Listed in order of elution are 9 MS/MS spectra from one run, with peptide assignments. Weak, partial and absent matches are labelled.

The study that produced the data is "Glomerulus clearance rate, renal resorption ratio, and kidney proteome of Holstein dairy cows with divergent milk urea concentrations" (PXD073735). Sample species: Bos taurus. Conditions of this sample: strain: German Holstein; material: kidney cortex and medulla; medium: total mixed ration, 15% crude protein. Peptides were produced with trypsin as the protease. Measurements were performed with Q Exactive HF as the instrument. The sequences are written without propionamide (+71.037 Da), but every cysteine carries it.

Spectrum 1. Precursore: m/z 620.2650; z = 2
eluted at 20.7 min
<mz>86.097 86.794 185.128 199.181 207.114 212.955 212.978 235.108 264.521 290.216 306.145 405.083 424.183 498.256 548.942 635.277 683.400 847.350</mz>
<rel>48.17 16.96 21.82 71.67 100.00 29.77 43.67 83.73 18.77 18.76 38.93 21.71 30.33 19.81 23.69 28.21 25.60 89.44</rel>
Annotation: a_2 at 207.11, b_2 at 235.11, b_3 at 306.15, y_8(2+) at 424.18, y_6 at 635.28, y_8 at 847.35
Potential peptides:
1. SFASPDSDSNGR: 85%
2. something unlisted: 15%
Modified residues: none
Precursor error: -0.7 ppm
Share of listed intensity explained: 51%
Protein's organism: Bos taurus
Termini: one end was not made by the enzyme

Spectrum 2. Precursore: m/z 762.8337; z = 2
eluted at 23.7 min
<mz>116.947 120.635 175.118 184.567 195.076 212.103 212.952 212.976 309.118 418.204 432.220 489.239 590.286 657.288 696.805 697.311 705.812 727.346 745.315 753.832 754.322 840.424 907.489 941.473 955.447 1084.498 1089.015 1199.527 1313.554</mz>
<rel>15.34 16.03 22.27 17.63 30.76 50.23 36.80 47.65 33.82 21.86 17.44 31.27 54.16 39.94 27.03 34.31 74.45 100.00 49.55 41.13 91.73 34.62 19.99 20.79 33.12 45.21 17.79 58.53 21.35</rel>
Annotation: y_1 at 175.12, b_2-NH3 at 195.08, b_2 at 212.10, b_3-NH3 at 309.12, y_3 at 418.20, y_4 at 489.24, y_5 at 590.29, y_11(2+) at 657.29, y_12-H2O(2+) at 696.81, y_12-NH3(2+) at 697.31, y_12(2+) at 705.81, y_6 at 727.35, precursor-H2O(2+) at 753.83, precursor-NH3(2+) at 754.32, y_7 at 840.42, y_8 at 955.45, y_9 at 1084.50, y_10 at 1199.53, y_11 at 1313.55
Potential peptides:
1. NPNDEDIHTANER: 99%
Modified residues: none
Precursor error: -4.7 ppm
Share of listed intensity explained: 77%
Protein's organism: Bos taurus
Termini: one end was not made by the enzyme

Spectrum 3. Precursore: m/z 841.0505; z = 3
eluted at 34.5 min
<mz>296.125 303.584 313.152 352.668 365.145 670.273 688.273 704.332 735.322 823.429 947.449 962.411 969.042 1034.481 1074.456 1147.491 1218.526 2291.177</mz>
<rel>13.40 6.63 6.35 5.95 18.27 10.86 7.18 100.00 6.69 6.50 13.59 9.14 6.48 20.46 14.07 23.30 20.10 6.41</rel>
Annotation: y_8(2+) at 352.67, b_7 at 688.27, y_8 at 704.33, y_11 at 947.45, y_12 at 1034.48, b_11 at 1074.46
Potential peptides:
1. SPSEESAPTTSPESVSGSVPSSGSGGR with an M+1 precursor: 60%
2. something unlisted: 40%

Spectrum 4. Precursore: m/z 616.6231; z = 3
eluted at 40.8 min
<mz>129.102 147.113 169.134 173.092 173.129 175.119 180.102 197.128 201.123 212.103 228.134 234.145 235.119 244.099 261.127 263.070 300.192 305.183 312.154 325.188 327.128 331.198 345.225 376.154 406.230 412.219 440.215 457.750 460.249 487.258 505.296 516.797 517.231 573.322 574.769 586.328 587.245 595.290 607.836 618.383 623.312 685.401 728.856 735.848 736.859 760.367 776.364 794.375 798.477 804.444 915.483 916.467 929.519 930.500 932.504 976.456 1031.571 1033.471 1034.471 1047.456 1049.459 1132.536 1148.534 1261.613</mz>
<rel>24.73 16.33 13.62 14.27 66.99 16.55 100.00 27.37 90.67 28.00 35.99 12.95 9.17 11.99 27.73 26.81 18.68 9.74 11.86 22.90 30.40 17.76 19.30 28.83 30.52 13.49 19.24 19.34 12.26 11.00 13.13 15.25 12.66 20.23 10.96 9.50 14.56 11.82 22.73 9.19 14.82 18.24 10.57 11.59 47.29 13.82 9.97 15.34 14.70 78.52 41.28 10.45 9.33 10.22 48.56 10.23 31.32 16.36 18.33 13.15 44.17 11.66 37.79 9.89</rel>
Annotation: -
Potential peptides: none found

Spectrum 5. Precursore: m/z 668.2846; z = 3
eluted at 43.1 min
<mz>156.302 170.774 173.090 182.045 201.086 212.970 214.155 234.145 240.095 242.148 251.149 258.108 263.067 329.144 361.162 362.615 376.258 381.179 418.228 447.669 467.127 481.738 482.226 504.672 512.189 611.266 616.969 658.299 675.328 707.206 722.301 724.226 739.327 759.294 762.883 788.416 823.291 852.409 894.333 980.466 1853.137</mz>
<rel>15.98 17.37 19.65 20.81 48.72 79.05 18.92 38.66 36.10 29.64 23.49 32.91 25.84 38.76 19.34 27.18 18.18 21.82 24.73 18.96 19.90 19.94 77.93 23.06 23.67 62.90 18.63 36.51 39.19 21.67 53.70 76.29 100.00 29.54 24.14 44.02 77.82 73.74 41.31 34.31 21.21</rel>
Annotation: int(AE-CO) at 173.09, int(AE) at 201.09, int(QL-CO) at 214.16, y_2 at 234.15, int(QE-H2O) at 240.10, int(QL) at 242.15, int(QE) at 258.11, int(AEQ) at 329.14, y_6-H2O(2+) at 361.16, y_3 at 381.18, y_4-CH4SO at 418.23, b_4 at 467.13, y_8-H2O(2+) at 481.74, y_4 at 482.23, y_5 at 611.27, y_6-CH4SO at 675.33, b_6-NH3 at 707.21, y_6-NH3 at 722.30, b_6 at 724.23, y_6 at 739.33, y_7-CH4SO at 788.42, b_7 at 823.29, y_7 at 852.41, b_8 at 894.33, y_8 at 980.47
Potential peptides:
1. DMGM[+31.9898]QEVAEQLQETM[+15.9949]SK: 55%
2. DM[+31.9898]GMQEVAEQLQETM[+15.9949]SK: 35%
The fragments leave the site open.
Protein's organism: Bos taurus

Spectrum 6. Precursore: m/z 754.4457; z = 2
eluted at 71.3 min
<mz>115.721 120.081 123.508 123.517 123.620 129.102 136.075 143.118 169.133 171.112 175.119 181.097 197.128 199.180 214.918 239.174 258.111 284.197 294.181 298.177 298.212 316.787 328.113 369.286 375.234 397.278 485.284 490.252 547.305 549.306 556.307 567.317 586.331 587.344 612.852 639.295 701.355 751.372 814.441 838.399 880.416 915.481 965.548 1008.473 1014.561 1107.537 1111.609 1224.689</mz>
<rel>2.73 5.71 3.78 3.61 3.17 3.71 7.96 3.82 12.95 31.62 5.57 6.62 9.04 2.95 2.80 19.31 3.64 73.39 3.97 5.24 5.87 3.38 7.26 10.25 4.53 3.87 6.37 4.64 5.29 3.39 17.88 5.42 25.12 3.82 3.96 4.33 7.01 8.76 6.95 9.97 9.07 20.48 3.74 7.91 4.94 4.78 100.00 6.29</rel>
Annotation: a_2 at 143.12, int(PV-CO) at 169.13, b_2 at 171.11, y_1 at 175.12, int(PV) at 197.13, b_3 at 284.20, int(PVT) at 298.18, int(ALL) at 298.21, a_4 at 369.29, b_4 at 397.28, y_4 at 485.28, y_10-H2O(2+) at 547.31, y_10(2+) at 556.31, y_5 at 586.33, y_11(2+) at 612.85, y_6 at 701.36, y_7 at 814.44, y_8 at 915.48, y_9 at 1014.56, y_10 at 1111.61, y_11 at 1224.69
Potential peptides:
1. VALLPVTLDTPVNR: 99%
Modified residues: none
Precursor error: -0.1 ppm
Share of listed intensity explained: 71%
Protein's organism: Bos taurus
Termini: one end was not made by the enzyme

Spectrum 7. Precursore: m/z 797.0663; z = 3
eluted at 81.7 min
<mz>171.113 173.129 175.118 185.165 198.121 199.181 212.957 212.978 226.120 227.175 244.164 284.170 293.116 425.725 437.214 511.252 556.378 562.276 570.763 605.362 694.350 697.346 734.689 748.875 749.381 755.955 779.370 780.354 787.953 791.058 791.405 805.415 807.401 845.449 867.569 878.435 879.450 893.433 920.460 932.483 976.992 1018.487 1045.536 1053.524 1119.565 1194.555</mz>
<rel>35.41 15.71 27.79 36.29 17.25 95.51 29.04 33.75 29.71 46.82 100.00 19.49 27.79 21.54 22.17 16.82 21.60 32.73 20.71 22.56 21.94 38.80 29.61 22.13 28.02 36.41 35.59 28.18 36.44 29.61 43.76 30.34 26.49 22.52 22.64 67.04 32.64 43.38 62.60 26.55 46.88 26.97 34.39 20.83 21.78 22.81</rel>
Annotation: b_2 at 171.11, int(PGA) at 226.12, y_2 at 284.17, b_4 at 437.21, y_5 at 605.36, y_19(3+) at 697.35, y_14(2+) at 748.88, y_14(2+)+i at 749.38, b_7 at 780.35, precursor-H2O(3+) at 791.06, y_15(2+) at 805.42, y_7 at 807.40, b_8 at 893.43, y_17(2+) at 920.46, y_18(2+) at 976.99, y_19(2+) at 1045.54, b_20(2+) at 1053.52
Potential peptides:
1. AVEHLDDLPGALSELSDLHAHK with a sodium ion in place of a proton (+21.982 Da) (unlocalised): 40%
2. something unlisted: 60%

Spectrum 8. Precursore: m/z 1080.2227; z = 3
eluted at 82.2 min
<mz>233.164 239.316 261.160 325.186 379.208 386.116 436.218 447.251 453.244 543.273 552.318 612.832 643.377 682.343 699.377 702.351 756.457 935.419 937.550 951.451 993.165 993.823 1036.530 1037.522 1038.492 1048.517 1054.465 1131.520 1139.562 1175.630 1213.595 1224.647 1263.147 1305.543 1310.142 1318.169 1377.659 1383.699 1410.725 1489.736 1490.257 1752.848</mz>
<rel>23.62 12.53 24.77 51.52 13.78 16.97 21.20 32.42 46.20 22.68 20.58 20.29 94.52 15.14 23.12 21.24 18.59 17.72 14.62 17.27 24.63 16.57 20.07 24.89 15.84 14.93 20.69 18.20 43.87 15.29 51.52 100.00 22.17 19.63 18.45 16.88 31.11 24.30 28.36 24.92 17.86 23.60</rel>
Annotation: a_2 at 233.16, b_2 at 261.16, int(PNL) at 325.19, y_4 at 447.25, int(PNLQ) at 453.24, y_11(2+) at 612.83, y_6 at 643.38, int(PNLQVF) at 699.38, y_7 at 756.46, y_20(2+) at 1139.56, y_11 at 1224.65, y_23-NH3(2+) at 1318.17, y_12 at 1410.73
Potential peptides:
1. LFPNLQVFPALGNHDYWPQDQLPVVNSK with an M+2 precursor: 70%
2. LFPNLQ[+0.9840]VFPALGNHDYWPQDQLPVVNSK with an M+1 precursor: 5%
3. LFPN[+0.9840]LQVFPALGNHDYWPQDQLPVVNSK with an M+1 precursor: 5%
4. something unlisted: 20%
The extra dalton could be deamidation or an isotope peak.
Protein's organism: Bos taurus

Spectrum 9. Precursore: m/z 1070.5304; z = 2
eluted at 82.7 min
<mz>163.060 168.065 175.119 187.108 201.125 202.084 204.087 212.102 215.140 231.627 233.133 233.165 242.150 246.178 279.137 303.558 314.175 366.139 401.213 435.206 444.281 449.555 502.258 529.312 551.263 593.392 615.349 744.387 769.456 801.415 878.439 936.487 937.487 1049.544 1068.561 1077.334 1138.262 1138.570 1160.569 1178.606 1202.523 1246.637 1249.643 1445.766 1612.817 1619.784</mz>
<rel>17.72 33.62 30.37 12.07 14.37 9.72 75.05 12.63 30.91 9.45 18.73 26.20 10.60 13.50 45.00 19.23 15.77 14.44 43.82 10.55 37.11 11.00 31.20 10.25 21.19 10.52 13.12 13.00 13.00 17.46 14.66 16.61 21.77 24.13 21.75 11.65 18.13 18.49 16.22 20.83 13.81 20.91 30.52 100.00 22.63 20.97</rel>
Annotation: y_1 at 175.12, a_2 at 233.17, y_3 at 401.21, y_4 at 502.26, y_5 at 615.35, y_14-H2O(2+) at 801.42, y_8 at 936.49, y_8+i at 937.49, y_9 at 1049.54, y_10 at 1178.61, y_11 at 1249.64, y_13 at 1445.77, y_14 at 1619.78
Potential peptides:
1. LFGDSCPVAELSSFLTPER with an M+1 precursor: 99%
Modified residues: only the fixed ones
Share of listed intensity explained: 38%
Protein's organism: Bos taurus